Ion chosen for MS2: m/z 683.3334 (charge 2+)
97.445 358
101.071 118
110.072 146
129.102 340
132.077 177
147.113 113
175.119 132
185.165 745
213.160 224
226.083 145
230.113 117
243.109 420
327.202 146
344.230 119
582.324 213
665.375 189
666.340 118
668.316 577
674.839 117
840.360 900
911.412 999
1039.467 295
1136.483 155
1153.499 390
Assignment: VINQAGDTMFNR
How sure: 0.99
Matched intensity: 70%; Observed mass: 1364.652 Da; Termini: one end was not made by the enzyme; Order taken from the database: V1-I2, G6-D7, T8-N11
Fragment ions: 101.071 Imm-Q; 175.119 y1+; 185.165 a2+; 213.160 b2+; 243.109 int. NQ; 327.202 b3+; 668.316 y5+; 840.360 y7+; 911.412 y8+; 1039.467 y9+; 1136.483 y10-NH3+; 1153.499 y10+

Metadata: Peptides were produced with trypsin as the protease. Acquisition instrument: Q Exactive Plus.